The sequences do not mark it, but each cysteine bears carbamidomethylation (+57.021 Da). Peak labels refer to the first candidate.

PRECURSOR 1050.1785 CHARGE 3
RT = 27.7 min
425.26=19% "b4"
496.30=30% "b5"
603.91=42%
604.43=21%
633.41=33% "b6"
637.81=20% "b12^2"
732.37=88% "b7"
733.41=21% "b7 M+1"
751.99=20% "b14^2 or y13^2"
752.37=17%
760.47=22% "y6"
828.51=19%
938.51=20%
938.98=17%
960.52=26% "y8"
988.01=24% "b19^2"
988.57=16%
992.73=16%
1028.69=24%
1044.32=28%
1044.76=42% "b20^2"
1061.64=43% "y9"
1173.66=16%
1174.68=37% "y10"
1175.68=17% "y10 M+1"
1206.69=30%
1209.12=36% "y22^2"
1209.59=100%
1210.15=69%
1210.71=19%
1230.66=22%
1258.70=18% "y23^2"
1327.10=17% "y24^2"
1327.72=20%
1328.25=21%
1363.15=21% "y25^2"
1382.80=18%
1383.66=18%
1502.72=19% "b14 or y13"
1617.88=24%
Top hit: SSIHAHVPGCIDVESGDNVLTAECRPISK, high, 90%
Modified residues: only the fixed ones
Formula: C131H214N40O46S2
Calculated mass: 3147.5077 Da
Intensity explained: 49%
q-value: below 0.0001
Protein's organism: Nitrosopumilus maritimus
Observed mass: 3147.514 Da
Residues the ladder does not order: S1-H4, P8-D12, V13-V19, A22-E23, C24-K29

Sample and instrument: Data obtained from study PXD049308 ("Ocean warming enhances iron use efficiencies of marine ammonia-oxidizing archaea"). The sample was obtained from Nitrosopumilus maritimus SCM1. Recorded for this sample: strain: SCM1; material: whole cells; medium: trace metal clean medium with 1 mM ammonia. Protease: trypsin. Acquisition was done on Orbitrap Fusion. Fragment tolerance: 0.5 m/z.